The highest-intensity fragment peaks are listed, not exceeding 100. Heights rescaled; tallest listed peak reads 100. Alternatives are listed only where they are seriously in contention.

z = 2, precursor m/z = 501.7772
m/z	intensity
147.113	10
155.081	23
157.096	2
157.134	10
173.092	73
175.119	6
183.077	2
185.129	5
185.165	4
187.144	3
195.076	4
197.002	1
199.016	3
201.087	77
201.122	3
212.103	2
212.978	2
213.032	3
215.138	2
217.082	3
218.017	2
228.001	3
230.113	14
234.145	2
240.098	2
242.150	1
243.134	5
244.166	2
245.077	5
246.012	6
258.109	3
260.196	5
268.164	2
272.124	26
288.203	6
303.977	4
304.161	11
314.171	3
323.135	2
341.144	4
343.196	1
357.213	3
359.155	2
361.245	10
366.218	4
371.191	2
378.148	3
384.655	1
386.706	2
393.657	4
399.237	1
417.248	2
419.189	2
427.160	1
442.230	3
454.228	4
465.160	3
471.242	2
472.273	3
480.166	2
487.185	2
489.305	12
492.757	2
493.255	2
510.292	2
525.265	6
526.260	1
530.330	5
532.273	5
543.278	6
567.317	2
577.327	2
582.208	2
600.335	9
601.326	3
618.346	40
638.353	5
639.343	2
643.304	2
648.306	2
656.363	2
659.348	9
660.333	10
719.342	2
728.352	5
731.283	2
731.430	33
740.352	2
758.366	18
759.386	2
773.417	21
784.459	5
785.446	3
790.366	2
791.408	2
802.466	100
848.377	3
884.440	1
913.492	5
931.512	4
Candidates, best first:
1) AEALEQTIK: high
Modifications: none
Precursor error: +0.5 ppm
Bond coverage: 8 of 8
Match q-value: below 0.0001
Taxon: Bos taurus
Observed mass: 1001.540 Da
Marked peaks: {"147.113": "y1", "157.134": "internal AL-CO", "173.092": "a2", "183.077": "b2-H2O", "185.129": "internal AL", "187.144": "internal TI-CO", "201.087": "b2", "215.138": "internal TI", "240.098": "internal EQ-H2O", "243.134": "internal LE", "258.109": "internal EQ", "260.196": "y2", "272.124": "b3", "314.171": "internal EAL", "341.144": "internal EQT-H2O", "357.213": "y6-H2O++", "359.155": "internal EQT", "361.245": "y3", "366.218": "y6++", "371.191": "internal LEQ", "442.230": "internal ALEQ", "472.273": "y4-NH3", "489.305": "y4", "600.335": "y5-H2O", "618.346": "y5", "731.430": "y6", "784.459": "y7-H2O", "785.446": "y7-NH3", "802.466": "y7", "913.492": "y8-H2O", "931.512": "y8"}
Likely interfering peptide: TQLQLDER/2 at m/z 501.77, with y1 175.119, b2 230.113, y2 304.161, b3 343.196, y3 419.189, y4 532.273, y5 660.333, y6 773.417

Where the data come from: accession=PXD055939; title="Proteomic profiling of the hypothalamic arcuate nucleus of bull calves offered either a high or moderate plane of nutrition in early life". Source species: Bos taurus. Cleavage enzyme: trypsin. Run on Q Exactive HF, fragmented with HCD.